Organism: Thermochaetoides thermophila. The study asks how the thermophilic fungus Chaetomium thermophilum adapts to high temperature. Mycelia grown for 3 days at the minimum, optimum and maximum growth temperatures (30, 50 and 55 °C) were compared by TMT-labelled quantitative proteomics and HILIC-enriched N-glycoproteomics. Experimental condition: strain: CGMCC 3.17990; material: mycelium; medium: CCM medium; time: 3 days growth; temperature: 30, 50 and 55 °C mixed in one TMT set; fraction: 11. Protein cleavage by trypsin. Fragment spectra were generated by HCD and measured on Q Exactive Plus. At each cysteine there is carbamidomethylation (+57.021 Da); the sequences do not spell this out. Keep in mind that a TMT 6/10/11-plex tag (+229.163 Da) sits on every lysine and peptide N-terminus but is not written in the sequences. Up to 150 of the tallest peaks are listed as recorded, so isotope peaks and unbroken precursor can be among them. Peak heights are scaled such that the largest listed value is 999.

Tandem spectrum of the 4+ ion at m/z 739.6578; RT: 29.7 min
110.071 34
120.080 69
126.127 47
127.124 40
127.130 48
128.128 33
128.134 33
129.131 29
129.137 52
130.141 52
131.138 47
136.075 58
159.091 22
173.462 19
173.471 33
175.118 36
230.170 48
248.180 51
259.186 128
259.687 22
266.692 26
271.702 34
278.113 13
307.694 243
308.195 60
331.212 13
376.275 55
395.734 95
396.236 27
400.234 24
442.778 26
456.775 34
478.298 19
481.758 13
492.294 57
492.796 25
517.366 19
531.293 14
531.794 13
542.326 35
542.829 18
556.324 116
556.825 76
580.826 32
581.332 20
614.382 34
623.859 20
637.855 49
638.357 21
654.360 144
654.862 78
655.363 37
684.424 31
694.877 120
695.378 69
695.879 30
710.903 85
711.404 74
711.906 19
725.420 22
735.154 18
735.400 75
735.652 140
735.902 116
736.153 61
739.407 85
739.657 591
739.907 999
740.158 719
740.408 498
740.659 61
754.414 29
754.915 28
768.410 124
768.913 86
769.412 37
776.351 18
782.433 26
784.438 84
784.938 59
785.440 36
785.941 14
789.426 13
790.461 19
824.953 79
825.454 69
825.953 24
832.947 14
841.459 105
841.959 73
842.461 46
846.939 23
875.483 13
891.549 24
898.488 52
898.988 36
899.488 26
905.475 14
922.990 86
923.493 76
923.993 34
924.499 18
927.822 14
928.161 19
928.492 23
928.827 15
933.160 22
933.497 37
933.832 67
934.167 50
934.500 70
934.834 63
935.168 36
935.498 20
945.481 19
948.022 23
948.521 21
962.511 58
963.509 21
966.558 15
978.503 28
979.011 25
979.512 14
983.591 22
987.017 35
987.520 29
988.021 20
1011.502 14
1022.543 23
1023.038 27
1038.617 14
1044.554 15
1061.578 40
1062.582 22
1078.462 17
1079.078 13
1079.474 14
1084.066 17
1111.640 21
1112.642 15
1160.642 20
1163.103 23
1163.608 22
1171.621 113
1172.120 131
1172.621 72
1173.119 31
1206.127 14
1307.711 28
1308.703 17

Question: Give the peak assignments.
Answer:
- y1, 175.118
- y2 2+, 266.692
- y3 2+, 331.212
- y4, 790.461
- y4 2+, 395.734
- y6, 962.511
- y6 2+, 481.758
- y7, 1061.578
- y7 2+, 531.293
- y8, 1160.642
- y8 2+, 580.826
- y9, 1307.711
- y9 2+, 654.360
- y10 2+, 710.903
- y11 2+, 784.438
- y12 2+, 841.459
- y13 2+, 922.990
- y14 2+, 987.017
- y15 2+, 1022.543
- y16 2+, 1079.078
- y18 2+, 1171.621
- b3, 614.382
- b3 2+, 307.694
- b5 2+, 400.234
- b6 2+, 456.775
- b7 2+, 492.294
- b8, 1111.640
- b8 2+, 556.324
- b9 2+, 637.855
- b10 2+, 694.877
- b11 2+, 768.410
- b12 2+, 824.953
- b13 2+, 898.488
- b14 2+, 948.022
- y6-NH3, 945.481
- y7-NH3, 1044.554
- y12-NH3 2+, 832.947
- y14-NH3 2+, 978.503
- y18-NH3 2+, 1163.103
- b5-NH3, 782.433
- b7-NH3, 966.558
- p-H2O 4+, 735.154
- p-NH3 4+, 735.400
- p 4+, 739.657
- YN internal, 278.113
- imm(F), 120.080
- imm(Y), 136.075
- intact tag, 230.170
- reporter, 126.127
- reporter, 127.124
- reporter, 127.130
- reporter, 128.128
- reporter, 128.134
- reporter, 129.131
- reporter, 129.137
- reporter, 130.141
- reporter, 131.138
- b3 2+ isotope, 308.195
- y4 2+ isotope, 396.236
- b7 2+ isotope, 492.796
- y7 2+ isotope, 531.794
- b8 2+ isotope, 556.825
- y8 2+ isotope, 581.332
- b9 2+ isotope, 638.357
- y9 2+ isotope, 654.862
- y9 2+ 2nd isotope, 655.363
- b10 2+ isotope, 695.378
- b10 2+ 2nd isotope, 695.879
- y10 2+ isotope, 711.404
- y10 2+ 2nd isotope, 711.906
- p-NH3 4+ isotope, 735.652
- p-NH3 4+ 2nd isotope, 735.902
- p-NH3 4+ 3rd isotope, 736.153
- p 4+ isotope, 739.907
- p 4+ 2nd isotope, 740.158
- p 4+ 3rd isotope, 740.408
- b11 2+ isotope, 768.913
- b11 2+ 2nd isotope, 769.412
- y11 2+ isotope, 784.938
- y11 2+ 2nd isotope, 785.440
- y11 2+ 3rd isotope, 785.941
- b12 2+ isotope, 825.454
- b12 2+ 2nd isotope, 825.953
- y12 2+ isotope, 841.959
- y12 2+ 2nd isotope, 842.461
- b13 2+ isotope, 898.988
- b13 2+ 2nd isotope, 899.488
- y13 2+ isotope, 923.493
- y13 2+ 2nd isotope, 923.993
- y13 2+ 3rd isotope, 924.499
- b14 2+ isotope, 948.521
- y6 isotope, 963.509
- y14-NH3 2+ isotope, 979.011
- y14-NH3 2+ 2nd isotope, 979.512
- y14 2+ isotope, 987.520
- y14 2+ 2nd isotope, 988.021
- y15 2+ isotope, 1023.038
- y7 isotope, 1062.582
- b8 isotope, 1112.642
- y18-NH3 2+ isotope, 1163.608
- y18 2+ isotope, 1172.120
- y18 2+ 2nd isotope, 1172.621
- y18 2+ 3rd isotope, 1173.119

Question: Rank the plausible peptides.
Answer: IRN(deam)GQLAQYNFIFVVGDEEKR, probability 99%

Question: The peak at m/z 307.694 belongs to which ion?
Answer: m/z 307.694 is assigned as b3 2+, that is, the first 3 residues (IRN), charge 2+.

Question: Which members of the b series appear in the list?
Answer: b3, b5, b6, b7, b8, b9, b10, b11, b12, b13 and b14.

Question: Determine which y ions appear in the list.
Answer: y1, y2, y3, y4, y6, y7, y8, y9, y10, y11, y12, y13, y14, y15, y16 and y18.

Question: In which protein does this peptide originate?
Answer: threonine--tRNA ligase (CTHT_0048800, G0SB41, Chaetomium thermophilum), residues 709 to 729.